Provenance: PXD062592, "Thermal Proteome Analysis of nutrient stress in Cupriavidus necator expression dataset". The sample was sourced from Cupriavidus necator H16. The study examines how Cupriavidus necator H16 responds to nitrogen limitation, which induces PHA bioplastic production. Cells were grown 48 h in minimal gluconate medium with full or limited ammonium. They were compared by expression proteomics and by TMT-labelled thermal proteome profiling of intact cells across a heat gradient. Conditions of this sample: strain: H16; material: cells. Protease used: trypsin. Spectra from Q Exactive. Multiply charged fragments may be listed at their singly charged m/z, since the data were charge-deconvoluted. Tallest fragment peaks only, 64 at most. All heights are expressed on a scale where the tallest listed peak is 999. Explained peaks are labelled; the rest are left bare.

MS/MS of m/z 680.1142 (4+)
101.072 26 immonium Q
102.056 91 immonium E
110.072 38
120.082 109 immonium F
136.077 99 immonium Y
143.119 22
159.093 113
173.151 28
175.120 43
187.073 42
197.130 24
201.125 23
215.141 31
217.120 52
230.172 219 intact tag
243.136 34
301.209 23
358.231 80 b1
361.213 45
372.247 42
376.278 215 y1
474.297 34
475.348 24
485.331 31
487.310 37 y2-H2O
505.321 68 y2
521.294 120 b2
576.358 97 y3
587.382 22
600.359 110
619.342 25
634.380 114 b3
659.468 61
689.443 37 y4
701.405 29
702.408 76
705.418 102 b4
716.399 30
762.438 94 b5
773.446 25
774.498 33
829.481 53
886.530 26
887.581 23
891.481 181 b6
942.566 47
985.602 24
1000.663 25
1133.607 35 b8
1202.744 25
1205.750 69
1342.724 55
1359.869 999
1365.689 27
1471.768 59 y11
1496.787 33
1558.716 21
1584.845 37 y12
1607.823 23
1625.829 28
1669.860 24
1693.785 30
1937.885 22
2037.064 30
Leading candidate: (+229.16)-QYLAGELELEFTPQGTLAEK(+229.16) plus a sodium ion in place of a proton (+21.982 Da), site not determined (probable)
Protein: CoA transferase subunit A (H16_A1331, Q0KC00); Residues: 88-107; Species: Cupriavidus necator; Measured neutral mass: 2716.428 Da